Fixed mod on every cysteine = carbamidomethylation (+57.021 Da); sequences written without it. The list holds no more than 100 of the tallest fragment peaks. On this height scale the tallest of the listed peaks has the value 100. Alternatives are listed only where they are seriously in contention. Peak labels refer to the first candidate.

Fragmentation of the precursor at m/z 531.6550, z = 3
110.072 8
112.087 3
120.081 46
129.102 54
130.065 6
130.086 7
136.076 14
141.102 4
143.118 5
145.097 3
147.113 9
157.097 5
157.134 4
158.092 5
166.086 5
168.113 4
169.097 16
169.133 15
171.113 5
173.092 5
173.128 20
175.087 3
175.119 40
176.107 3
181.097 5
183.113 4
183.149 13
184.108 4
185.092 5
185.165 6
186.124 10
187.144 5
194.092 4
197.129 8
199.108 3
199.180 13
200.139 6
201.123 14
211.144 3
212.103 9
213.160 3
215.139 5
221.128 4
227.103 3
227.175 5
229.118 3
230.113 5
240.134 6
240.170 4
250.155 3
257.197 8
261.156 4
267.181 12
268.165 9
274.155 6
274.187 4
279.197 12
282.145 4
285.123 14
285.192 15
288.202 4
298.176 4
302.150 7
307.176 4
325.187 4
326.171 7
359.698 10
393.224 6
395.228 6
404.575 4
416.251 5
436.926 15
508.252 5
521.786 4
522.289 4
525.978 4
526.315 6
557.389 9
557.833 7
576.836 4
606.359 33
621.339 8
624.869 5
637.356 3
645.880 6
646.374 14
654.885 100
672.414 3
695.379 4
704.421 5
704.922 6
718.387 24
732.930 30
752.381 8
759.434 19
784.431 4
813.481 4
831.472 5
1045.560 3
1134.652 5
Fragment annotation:
- 175.119: y1
- 557.389: y4
- 279.197: y4 2+
- 672.414: y5
- 557.833: y9 2+
- 606.359: y10 2+
- 654.885: y11 2+
- 436.926: y11 3+
- 704.421: y12 2+
- 732.930: y13 2+
- 186.124: b2
- 285.192: b3
- 158.092: y1-NH3
- 784.431: y6-NH3
- 645.880: y11-H2O 2+
- 646.374: y11-NH3 2+
- 168.113: b2-H2O
- 169.097: b2-NH3
- 267.181: b3-H2O
- 268.165: b3-NH3
- 183.113: b4-NH3 2+
- 257.197: a3
- 525.978: p-NH3 3+
- 282.145: internal PPS
- 298.176: internal PSL
- 395.228: internal PPSL
- 637.356: internal PPSLIE
- 112.087: immonium R-NH3
- 526.315: p-NH3 3+ 13C
- 704.922: y12 2+ 13C
Assignment: KGVPPSLIEDILRR (confident)
Theoretical neutral mass: 1591.9410 Da
Mass error: +1.4 ppm
Bonds covered: 8 of 13
Residues whose order the peaks leave open: S6-E9, I11-R13

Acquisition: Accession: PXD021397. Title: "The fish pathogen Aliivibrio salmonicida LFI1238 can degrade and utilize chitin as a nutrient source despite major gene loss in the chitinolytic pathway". The sample was prepared from Aliivibrio salmonicida LFI1238. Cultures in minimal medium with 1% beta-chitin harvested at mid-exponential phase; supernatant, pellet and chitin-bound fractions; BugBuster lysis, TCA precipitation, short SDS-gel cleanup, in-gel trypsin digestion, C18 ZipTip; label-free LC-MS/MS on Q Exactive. Recorded for this sample: strain: LFI1238; medium: minimal medium with 1% beta-chitin as sole carbon source; time: mid-exponential phase. Digest: trypsin. Instrument = Q Exactive; fragmentation = HCD.